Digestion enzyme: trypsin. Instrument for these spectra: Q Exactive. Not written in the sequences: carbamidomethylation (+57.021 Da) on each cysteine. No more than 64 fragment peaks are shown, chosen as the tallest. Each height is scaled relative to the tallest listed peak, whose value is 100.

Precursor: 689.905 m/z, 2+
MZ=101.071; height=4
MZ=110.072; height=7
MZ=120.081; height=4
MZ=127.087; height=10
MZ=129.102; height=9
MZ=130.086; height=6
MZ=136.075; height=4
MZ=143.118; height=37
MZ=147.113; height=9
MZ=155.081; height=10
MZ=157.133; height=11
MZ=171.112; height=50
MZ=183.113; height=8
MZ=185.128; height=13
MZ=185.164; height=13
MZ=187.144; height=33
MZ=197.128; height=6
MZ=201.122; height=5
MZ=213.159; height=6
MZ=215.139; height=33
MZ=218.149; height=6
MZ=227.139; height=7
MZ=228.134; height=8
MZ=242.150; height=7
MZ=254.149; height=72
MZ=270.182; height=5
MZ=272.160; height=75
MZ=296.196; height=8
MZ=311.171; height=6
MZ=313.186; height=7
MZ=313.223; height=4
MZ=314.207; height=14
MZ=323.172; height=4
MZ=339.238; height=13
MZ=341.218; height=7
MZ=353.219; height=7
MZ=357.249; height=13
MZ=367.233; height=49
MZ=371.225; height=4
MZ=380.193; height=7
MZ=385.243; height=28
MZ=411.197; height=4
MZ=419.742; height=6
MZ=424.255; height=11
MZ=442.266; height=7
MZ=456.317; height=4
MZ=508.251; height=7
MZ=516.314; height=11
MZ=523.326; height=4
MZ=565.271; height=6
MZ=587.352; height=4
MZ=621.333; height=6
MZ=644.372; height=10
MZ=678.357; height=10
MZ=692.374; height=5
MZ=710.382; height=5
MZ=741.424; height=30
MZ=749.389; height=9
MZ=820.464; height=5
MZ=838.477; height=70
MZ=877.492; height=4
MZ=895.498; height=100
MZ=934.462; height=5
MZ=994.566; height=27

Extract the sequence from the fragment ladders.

From precursor m/z 689.905 and charge 2+, the neutral mass comes to 1377.795 Da.

Here is the y series, read from the C-terminus and starting from water plus a proton (19.018):
y1 147.113: +128.095 = K
y2 218.149: +71.036 = A
y ion 516.314: +298.165 = unidentified residues
y ion 587.352: +71.038 = A
y ion 644.372: +57.020 = G
y ion 741.424: +97.052 = P
y ion 838.477: +97.053 = P
y ion 895.498: +57.021 = G
y ion 994.566: +99.068 = V
What is left from the last y ion to MH+: 384.24 = unidentified residues

b-ion series, N-terminus onward, starting at 1.007 (a proton):
b2 171.112: +170.105 = a gap (could be A + V, or G + L/I, in either order)
b3 272.160: +101.048 = T
b4 385.243: +113.083 = L/I

That gives <gap 170.105>TLVGPPGA<gap 298.165>AK; these steps do not settle the rest. L is written for L/I.

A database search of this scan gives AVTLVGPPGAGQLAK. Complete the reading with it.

170.105 = AV (calculated 170.106)
298.165 = GQL (calculated 298.164)
Total: 1377.798 Da calculated, 1377.795 Da from the precursor.

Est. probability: 99%
Fragment matches: imm Q = 101.07; int GP-CO = 127.09; y(1)-H2O = 129.10; y(1)-NH3 = 130.09; a(2) = 143.12; y(1) = 147.11; int GP = 155.08; int LA-CO = 157.13; b(2) = 171.11; int LA = 185.13; int LV-CO = 185.16; int TL-CO = 187.14; int TL-H2O = 197.13; y(2)-NH3 = 201.12; int LV = 213.16; int TL = 215.14; y(2) = 218.15; int QL = 242.15; b(3)-H2O = 254.15; int LVG = 270.18; b(3) = 272.16; int QLA = 313.19; y(3)-H2O = 313.22; y(3)-NH3 = 314.21; int PPGA = 323.17; a(4) = 357.25; b(4)-H2O = 367.23; int PPGAG = 380.19; b(4) = 385.24; int PGAGQ = 411.20; y(9)²⁺ = 419.74; y(4)-NH3 = 442.27; int PPGAGQ = 508.25; y(5) = 516.31; b(6)-H2O = 523.33; y(6) = 587.35; y(7) = 644.37; y(8) = 741.42; y(9) = 838.48; y(10) = 895.50; y(11) = 994.57